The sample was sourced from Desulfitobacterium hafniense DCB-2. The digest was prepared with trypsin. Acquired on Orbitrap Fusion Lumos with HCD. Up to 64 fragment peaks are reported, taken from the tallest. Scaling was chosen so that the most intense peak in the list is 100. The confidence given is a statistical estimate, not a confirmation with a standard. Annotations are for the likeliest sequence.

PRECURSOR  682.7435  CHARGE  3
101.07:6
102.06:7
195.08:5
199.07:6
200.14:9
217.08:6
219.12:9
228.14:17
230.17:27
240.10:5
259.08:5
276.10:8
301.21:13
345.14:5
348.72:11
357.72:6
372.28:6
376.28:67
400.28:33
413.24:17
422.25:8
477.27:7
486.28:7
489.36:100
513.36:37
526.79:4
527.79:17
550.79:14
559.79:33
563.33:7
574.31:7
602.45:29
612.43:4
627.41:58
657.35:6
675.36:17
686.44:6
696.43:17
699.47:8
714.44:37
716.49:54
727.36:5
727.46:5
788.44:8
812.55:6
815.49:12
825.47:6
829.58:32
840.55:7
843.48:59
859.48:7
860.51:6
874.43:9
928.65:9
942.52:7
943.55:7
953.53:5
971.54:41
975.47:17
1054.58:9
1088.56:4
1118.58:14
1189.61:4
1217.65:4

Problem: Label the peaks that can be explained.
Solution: 376.28 -> y1; 489.36 -> y2; 602.45 -> y3; 716.49 -> y4; 829.58 -> y5; 928.65 -> y6; 301.21 -> b1; 400.28 -> b2; 513.36 -> b3; 627.41 -> b4; 714.44 -> b5; 843.48 -> b6; 971.54 -> b7; 1118.58 -> b8; 1217.65 -> b9; 699.47 -> y4-NH3; 812.55 -> y5-NH3; 696.43 -> b5-H2O; 825.47 -> b6-H2O; 953.53 -> b7-H2O; 1054.58 -> b8-CH4SO; 372.28 -> a2; 686.44 -> a5; 815.49 -> a6; 943.55 -> a7; 199.07 -> SE-H2O internal; 200.14 -> LN-CO internal; 217.08 -> SE internal; 228.14 -> LN internal; 276.10 -> QM(ox) internal; 345.14 -> SEQ internal; 101.07 -> imm. Q; 102.06 -> imm. E; 230.17 -> tag ion

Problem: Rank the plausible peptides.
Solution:
1. (tmt)-AVLNSEQM(ox)VLNIIK(tmt) [confident, 99%]
Likely co-fragmented peptide: (tmt)-ESQTLATITFQNYFR, charge 3, m/z 683.36; its peaks: 574.31 -> b3; 675.36 -> b4; 727.36 -> y5; 788.44 -> b5; 859.48 -> b6; 874.43 -> y6; 975.47 -> y7; 1088.56 -> y8; 1189.61 -> y9